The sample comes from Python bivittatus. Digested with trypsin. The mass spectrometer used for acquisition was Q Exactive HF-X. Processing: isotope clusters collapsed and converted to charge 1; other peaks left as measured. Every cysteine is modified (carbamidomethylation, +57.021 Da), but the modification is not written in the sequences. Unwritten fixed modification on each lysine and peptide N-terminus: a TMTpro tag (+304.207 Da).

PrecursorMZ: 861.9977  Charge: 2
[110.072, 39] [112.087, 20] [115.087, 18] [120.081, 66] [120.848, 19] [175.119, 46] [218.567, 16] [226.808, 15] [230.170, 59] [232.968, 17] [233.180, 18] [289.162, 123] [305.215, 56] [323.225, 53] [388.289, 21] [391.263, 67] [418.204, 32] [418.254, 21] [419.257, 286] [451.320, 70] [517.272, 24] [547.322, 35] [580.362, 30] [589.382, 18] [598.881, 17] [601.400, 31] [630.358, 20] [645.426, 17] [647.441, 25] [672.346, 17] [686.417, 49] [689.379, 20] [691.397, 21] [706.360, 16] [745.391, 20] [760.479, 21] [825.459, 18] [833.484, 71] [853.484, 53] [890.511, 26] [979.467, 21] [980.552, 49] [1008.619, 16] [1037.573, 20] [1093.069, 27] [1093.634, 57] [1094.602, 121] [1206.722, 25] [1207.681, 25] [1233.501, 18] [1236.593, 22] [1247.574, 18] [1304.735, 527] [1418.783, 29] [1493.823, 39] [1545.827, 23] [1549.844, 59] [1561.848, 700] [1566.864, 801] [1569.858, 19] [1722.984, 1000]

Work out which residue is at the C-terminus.
Arginine [R].

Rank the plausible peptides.
NPLGFFLLVEGGR (confidence 0.99)

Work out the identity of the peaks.
112.087 Imm-R-NH3; 120.081 Imm-F; 175.119 y1; 289.162 y3; 305.215 cleaved tag; 391.263 a1; 418.204 y4; 419.257 b1; 517.272 y5; 601.400 a3; 630.358 y6; 686.417 b4; 833.484 b5; 853.484 parent-NH3^2+; 890.511 y8; 980.552 b6; 1037.573 y9; 1093.634 b7; 1094.602 y10; 1206.722 b8; 1207.681 y11; 1304.735 y12; 1722.984 parent

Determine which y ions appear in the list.
y1, y3, y4, y5, y6, y8, y9, y10, y11 and y12.

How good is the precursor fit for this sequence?
Using the theoretical m/z of 861.9967, one obtains an error of +1.1 ppm.

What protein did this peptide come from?
Alkaline phosphatase (ALPL, A0A9F2WK41), residues 322 to 334.

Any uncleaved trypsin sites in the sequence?
Count: 0.